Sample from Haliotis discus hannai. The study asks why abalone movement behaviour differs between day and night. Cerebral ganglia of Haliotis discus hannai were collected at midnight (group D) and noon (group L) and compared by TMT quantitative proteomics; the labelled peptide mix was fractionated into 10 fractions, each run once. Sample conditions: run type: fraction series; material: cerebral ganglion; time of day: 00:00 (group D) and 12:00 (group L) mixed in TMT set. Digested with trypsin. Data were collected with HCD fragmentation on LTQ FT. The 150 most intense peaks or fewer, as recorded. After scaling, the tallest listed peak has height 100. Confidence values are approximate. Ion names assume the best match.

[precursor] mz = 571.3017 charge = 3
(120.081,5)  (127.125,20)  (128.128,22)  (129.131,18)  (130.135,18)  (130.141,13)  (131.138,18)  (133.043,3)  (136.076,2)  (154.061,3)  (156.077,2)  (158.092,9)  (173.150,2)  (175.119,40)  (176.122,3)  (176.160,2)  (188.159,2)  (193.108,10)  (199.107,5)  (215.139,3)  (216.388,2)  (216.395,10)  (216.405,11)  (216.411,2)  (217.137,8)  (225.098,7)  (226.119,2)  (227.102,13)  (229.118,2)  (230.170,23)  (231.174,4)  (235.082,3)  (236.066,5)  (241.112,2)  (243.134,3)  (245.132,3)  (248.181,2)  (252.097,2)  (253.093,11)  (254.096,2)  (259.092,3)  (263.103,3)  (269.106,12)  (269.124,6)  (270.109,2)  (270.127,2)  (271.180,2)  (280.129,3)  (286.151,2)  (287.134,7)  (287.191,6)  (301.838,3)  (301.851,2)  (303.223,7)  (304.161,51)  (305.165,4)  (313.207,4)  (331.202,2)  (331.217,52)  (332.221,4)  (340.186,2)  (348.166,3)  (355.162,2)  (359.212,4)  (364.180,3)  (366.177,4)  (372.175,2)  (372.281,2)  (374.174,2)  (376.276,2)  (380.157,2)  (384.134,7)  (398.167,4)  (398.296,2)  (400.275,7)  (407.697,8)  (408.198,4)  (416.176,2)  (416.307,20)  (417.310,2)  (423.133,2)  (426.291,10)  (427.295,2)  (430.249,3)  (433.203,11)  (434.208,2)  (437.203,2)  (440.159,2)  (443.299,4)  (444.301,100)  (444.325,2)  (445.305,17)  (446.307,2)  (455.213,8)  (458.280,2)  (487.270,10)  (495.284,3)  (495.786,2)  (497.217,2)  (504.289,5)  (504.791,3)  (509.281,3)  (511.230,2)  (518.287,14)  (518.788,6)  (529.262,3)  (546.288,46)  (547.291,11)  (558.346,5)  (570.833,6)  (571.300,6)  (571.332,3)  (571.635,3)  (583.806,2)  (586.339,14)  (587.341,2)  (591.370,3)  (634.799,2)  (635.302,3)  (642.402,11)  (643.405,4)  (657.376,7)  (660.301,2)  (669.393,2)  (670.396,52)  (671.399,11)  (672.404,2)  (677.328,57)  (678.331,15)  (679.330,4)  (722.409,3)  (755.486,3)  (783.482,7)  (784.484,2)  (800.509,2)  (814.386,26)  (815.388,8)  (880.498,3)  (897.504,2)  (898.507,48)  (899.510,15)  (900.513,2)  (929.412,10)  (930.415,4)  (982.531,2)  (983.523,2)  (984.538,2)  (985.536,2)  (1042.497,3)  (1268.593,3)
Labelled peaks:
175.119: y1 +R
304.161: y2 +E
433.203: y3 +E
546.288: y4 +L
677.328: y5 +M
814.386: y6 +H
407.697: y6++
929.412: y7 +D
1042.497: y8 +L
1268.593: y10 +PE
634.799: y10++
331.217: b1 +(+229.16)-T
444.301: b2 +I
670.396: b4 +PE
783.482: b5 +L
898.507: b6 +D
518.287: b7++ +H
583.806: b8++ +M
158.092: y1-NH3
286.151: y2-H2O
287.134: y2-NH3
416.176: y3-NH3
529.262: y4-NH3
660.301: y5-NH3
426.291: b2-H2O
880.498: b6-H2O
509.281: b7-H2O++
303.223: a1
416.307: a2
642.402: a4
755.486: a5
571.300: precursor+++
199.107: internal PE-CO
215.139: internal EL-CO
217.137: internal ML-CO
225.098: internal DH-CO
227.102: internal PE
229.118: internal LD
241.112: internal HM-CO
243.134: internal EL
245.132: internal ML
253.093: internal DH
259.092: internal EE
269.106: internal HM
340.186: internal IPE
366.177: internal LDH
372.175: internal LEE
374.174: internal MLE
384.134: internal DHM
455.213: internal PELD
497.217: internal LDHM
511.230: internal HMLE
230.170: whole tag
127.125: reporter
128.128: reporter
129.131: reporter
130.135: reporter
130.141: reporter
131.138: reporter
176.122: y1 13C
231.174: whole tag 13C
254.096: internal DH 13C
270.109: internal HM 13C
305.165: y2 13C
332.221: b1 13C
408.198: y6++ 13C
417.310: a2 13C
427.295: b2-H2O 13C
434.208: y3 13C
445.305: b2 13C
446.307: b2 13C2
518.788: b7++ 13C
547.291: y4 13C
571.635: precursor+++ 13C
635.302: y10++ 13C
643.405: a4 13C
671.399: b4 13C
672.404: b4 13C2
678.331: y5 13C
679.330: y5 13C2
784.484: b5 13C
815.388: y6 13C
899.510: b6 13C
900.513: b6 13C2
930.415: y7 13C
Best hit: (+229.16)-TIPELDHMLEER, 0.99
Calculated mass: 1710.8814 Da | Mass error: +1.1 ppm | Cleavages seen: 10 of 11 | From protein: Hemocyanin type 1 (A0A7R6RYX0) | Position in protein: 2796-2807 | Termini: one end was not made by the enzyme